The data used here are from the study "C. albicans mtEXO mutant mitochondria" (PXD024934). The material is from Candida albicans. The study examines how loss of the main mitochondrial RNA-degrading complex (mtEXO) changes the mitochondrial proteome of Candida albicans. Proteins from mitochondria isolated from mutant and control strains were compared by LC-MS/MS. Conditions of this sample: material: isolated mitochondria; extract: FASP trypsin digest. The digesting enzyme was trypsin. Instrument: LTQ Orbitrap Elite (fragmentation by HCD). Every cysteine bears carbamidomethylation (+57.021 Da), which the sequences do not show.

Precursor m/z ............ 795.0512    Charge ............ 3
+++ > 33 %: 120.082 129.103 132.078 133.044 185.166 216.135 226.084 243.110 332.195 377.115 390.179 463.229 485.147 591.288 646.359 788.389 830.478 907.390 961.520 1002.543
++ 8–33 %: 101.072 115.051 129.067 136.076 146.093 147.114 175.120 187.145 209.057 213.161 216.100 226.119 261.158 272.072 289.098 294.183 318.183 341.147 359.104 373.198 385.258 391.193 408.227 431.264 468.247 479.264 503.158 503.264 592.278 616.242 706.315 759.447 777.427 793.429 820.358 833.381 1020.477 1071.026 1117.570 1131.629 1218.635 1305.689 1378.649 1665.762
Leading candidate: NQFLSKPQDTGFLSNDGAGGSSR, secure
Molecular formula: C100H155N31O37
Intensity explained: 36%
Bonds covered: 12 of 22
Precursor neutral mass: 2382.132 Da
Order not shown by the fragments: N1-Q2, S5-K6, Q8-F12, G17-A18, G19-S22
Ion assignments:
immonium Q 101.072
immonium F 120.082
y1+ 175.120
b2-NH3+ 226.084
b2+ 243.110
internal-GFL 318.183
internal-PQD 341.147
b3+ 390.179
b7++ 408.227
y5+ 463.229
b4+ 503.264
y7+ 591.288
y8+ 706.315
y9+ 820.358
y17++ 833.381
y10+ 907.390
y11+ 1020.477
y21++ 1071.026
y17+ 1665.762
Apparently also in the isolation window: IVCTDPQGTSFPLR/2 at m/z 795.90, with b2+ 213.161, y3+ 385.258, y7+ 777.427, y9+ 1002.543, y10+ 1117.570, y12+ 1378.649